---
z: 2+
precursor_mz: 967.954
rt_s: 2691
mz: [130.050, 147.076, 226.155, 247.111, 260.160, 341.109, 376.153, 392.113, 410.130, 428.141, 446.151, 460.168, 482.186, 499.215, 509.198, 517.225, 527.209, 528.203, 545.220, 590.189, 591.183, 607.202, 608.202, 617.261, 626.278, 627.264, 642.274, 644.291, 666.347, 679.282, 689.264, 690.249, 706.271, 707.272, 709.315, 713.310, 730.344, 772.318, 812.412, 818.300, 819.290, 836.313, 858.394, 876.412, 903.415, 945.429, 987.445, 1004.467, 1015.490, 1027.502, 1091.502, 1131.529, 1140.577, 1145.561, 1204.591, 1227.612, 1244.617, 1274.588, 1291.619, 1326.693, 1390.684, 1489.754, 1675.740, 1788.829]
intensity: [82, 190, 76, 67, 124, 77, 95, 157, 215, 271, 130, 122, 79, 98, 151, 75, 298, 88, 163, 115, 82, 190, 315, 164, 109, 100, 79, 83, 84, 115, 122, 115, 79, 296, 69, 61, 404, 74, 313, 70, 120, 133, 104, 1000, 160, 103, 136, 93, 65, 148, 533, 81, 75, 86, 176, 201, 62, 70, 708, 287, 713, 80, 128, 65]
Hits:
#1 EDNSVVSLSQPKM[Oxidation]DELQ (99%)
Modifications: oxidation on M13; Calculated mass: 1933.8939 Da; Intensity explained: 67%; Neutral mass: 1933.893 Da
Peak labels:
147.076	y1
260.160	y2
876.412	y7
1004.467	y8
1091.502	y9
1204.591	y10
1291.619	y11
1390.684	y12
1489.754	y13
446.151	b4
545.220	b5
644.291	b6
1675.740	b15
1788.829	b16
130.050	y1-NH3
812.412	y7-CH4SO
858.394	y7-H2O
987.445	y8-NH3
1027.502	y9-CH4SO
1227.612	y11-CH4SO
1274.588	y11-NH3
1326.693	y12-CH4SO
341.109	b3-H2O
428.141	b4-H2O
527.209	b5-H2O
626.278	b6-H2O
627.264	b6-NH3
713.310	b7-H2O
517.225	a5
226.155	internal PK
392.113	internal M[Oxidation]DE
617.261	internal PKM[Oxidation]DE
730.344	internal PKM[Oxidation]DEL

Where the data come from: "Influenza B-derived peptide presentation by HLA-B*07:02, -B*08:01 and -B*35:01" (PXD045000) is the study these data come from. Source organism: Homo sapiens. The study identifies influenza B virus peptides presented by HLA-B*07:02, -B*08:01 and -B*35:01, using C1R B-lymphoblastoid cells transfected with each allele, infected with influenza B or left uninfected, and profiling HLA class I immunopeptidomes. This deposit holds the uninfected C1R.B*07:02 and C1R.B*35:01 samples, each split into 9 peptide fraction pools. Conditions of this sample: strain: C1R.B*07:02; material: B-lymphoblastoid cells; genotype: transfected with HLA-B*07:02; treatment: uninfected; extract: HLA class I peptides immunopurified with W6/32 antibody; fraction: pool 7. Digestion: none; peptides measured without protease treatment. Instrument for these spectra: Q Exactive.